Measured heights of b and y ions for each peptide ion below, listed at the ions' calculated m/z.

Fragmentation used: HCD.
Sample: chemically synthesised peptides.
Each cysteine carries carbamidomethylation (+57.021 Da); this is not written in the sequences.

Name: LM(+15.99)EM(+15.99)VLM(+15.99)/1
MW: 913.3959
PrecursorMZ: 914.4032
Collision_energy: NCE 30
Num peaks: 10
166.053 210 y1
261.127 440 b2
279.137 500 y2
378.206 180 y3
390.169 699 b3
525.241 130 y4
537.205 999 b4
636.273 839 b5
654.284 90 y5
749.357 200 b6

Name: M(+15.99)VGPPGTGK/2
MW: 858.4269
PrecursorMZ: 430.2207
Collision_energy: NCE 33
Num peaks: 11
147.113 210 y1
204.134 100 y2
247.111 250 b2
278.658 40 y6++
304.133 150 b3
305.182 80 y3
362.203 430 y4
459.256 380 y5
556.309 549 y6
613.330 999 y7
712.399 110 y8

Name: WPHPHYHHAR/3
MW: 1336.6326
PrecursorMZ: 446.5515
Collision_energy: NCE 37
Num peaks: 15
175.119 490 y1
192.111 230 y3++
246.156 330 y2
260.641 190 y4++
284.139 30 b2
342.172 120 y5++
383.215 779 y3
410.702 599 y6++
421.198 30 b3
459.228 519 y7++
520.274 769 y4
655.310 20 b5
683.337 999 y5
820.396 300 y6
917.449 779 y7

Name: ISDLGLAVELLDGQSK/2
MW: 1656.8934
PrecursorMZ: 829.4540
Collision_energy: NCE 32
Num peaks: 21
147.113 30 y1
201.123 180 b2
234.145 170 y2
316.150 719 b3
362.203 80 y3
419.225 589 y4
429.234 80 b4
486.256 380 b5
534.252 290 y5
599.340 60 b6
647.336 280 y6
670.377 120 b7
760.420 290 y7
889.463 549 y8
898.488 60 b9
988.531 759 y9
1059.568 999 y10
1172.652 230 y11
1229.674 749 y12
1342.758 80 y13
1457.785 70 y14

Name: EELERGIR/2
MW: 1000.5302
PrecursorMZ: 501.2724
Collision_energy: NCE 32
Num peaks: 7
175.119 833 y1
251.166 500 y4++
259.092 333 b2
345.224 500 y3
372.230 999 y6++
436.751 833 y7++
827.426 333 b7

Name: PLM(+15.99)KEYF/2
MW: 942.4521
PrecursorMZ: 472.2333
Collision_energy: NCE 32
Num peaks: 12
166.086 999 y1
211.144 320 b2
308.162 80 b5++
329.150 220 y2
358.180 210 b3
389.694 150 b6++
486.274 110 b4
586.287 280 y4
615.317 220 b5
733.323 250 y5
778.380 100 b6
846.407 170 y6

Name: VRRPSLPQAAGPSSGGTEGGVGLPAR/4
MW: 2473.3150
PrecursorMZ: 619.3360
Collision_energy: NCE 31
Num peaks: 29
172.108 30 y3++
175.119 60 y1
246.156 10 y2
306.695 20 y6++
343.209 350 y3
378.556 10 b11+++
456.293 120 y4
467.783 50 b8++
503.301 30 b9++
513.314 999 y5
538.820 130 b10++
540.625 50 b17+++
567.331 290 b11++
612.383 120 y6
615.857 20 b12++
659.373 220 b13++
669.404 210 y7
702.889 140 b14++
726.426 589 y8
731.400 200 b15++
759.910 350 b16++
792.423 10 y25+++
810.434 170 b17++
855.468 130 y9
874.956 150 b18++
903.466 70 b19++
931.977 470 b20++
956.516 10 y10
1010.022 110 b22++

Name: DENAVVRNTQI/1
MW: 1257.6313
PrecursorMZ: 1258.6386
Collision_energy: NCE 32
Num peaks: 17
245.077 50 b2
359.120 180 b3
361.208 20 y3
430.157 569 b4
475.251 20 y4
529.225 350 b5
628.294 130 b6
631.352 80 y5
730.421 60 y6
784.395 240 b7
829.489 60 y7
898.438 100 b8
900.526 90 y8
999.485 40 b9
1014.569 460 y9
1127.544 120 b10
1143.612 999 y10